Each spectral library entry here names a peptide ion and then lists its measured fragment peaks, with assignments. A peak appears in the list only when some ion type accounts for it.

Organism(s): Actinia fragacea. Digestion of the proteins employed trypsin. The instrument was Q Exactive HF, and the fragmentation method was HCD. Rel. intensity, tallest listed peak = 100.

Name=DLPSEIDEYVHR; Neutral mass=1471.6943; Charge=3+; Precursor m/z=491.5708
                   m/e    RelativeIntensity %             assignment
               102.055                     14                  Imm-E
               110.071                     11                  Imm-H
               136.075                     35                  Imm-Y
               157.097                     12              int PS-CO
               167.081                      6             int PS-H2O
               175.118                     19                     y1
               185.091                     12                 int PS
               189.086                      9              int SE-CO
               201.122                    100                     a2
               217.081                     17                 int SE
               229.117                     18                     b2
               263.138                      8                 int YV
               296.123                     10            int PSE-H2O
               312.176                     22                     y2
               314.133                     15                int PSE
               411.244                     11                     y3
               415.531                      7                 y10+++
               542.242                      7                     b5
               574.264                      7                   y9++
               574.307                     14                     y4
               622.795                     14                  y10++
               703.348                     11                     y5
               818.373                     33                     y6
               931.459                     17                     y7
              1060.497                     12                     y8
              1147.534                     21                     y9
Assignment confidence: firm

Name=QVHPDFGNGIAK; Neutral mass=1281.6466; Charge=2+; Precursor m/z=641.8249
                   m/e    RelativeIntensity %             assignment
               101.071                     31                     a1
               110.071                    100                  Imm-H
               120.080                     16                  Imm-F
               129.102                     35                 y1-H2O
               130.086                     16                 y1-NH3
               147.112                     36                     y1
               157.133                     24              int IA-CO
               185.128                     15                 int IA
               200.139                     21                     a2
               210.122                     14                 b2-H2O
               218.149                     33                     y2
               229.092                     24                int GNG
               347.181                     25                 b3-H2O
               348.165                     28                 b3-NH3
               365.192                     38                     b3
               376.160                     11               int FGNG
               519.260                     14              y10-H2O++
               632.823                     23        precursor-H2O++
               633.319                     28        precursor-NH3++
               706.383                     16                     y7
               821.414                      9                     y8
               918.463                     95                     y9
               934.410                      9                 b9-H2O
               935.400                     15                 b9-NH3
               952.423                      9                     b9
Assignment confidence: good

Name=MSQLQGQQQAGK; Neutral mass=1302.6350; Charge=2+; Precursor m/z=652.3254
                   m/e    RelativeIntensity %             assignment
               101.071                     87                  Imm-Q
               104.053                     28                  Imm-M
               129.102                     77                 y1-H2O
               130.086                     21                 y1-NH3
               147.113                     43                     y1
               191.085                     18                     a2
               204.134                     36                     y2
               257.160                     14                 y3-H2O
               258.145                     20                 y3-NH3
               275.172                     32                     y3
               329.128                     31                 b3-H2O
               329.182                     11                int SQL
               347.139                     35                     b3
               403.229                     18                     y4
               442.206                     11               int QGQQ
               460.223                     42                     b4
               514.262                     11                 y5-NH3
               716.368                    100                     y7
               827.402                     44                 y8-NH3
               844.430                     38                     y8
               957.508                     44                     y9
Assignment confidence: firm